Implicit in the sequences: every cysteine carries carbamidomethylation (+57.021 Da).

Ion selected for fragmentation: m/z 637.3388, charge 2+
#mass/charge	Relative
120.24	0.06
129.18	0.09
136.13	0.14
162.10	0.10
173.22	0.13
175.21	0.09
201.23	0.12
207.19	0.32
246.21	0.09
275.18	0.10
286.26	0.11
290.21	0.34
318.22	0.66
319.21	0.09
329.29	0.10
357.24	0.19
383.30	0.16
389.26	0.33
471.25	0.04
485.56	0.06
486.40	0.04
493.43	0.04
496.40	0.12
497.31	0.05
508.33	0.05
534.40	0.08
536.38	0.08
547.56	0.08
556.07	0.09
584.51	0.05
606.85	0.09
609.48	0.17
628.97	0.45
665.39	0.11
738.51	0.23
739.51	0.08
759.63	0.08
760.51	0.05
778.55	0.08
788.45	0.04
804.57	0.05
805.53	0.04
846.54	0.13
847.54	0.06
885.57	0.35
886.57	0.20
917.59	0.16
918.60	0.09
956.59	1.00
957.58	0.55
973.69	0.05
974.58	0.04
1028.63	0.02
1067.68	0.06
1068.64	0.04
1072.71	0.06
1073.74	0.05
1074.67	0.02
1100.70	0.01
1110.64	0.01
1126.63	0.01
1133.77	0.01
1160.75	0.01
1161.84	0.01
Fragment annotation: no assignments
First choice: none found

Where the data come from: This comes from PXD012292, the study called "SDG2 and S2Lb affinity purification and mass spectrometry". Organism of origin: Arabidopsis thaliana. The sample: material: seedlings; time: 10 days old. Digested with trypsin. MS/MS acquired on Orbitrap Fusion. Fragment m/z values are accurate only to about 0.5.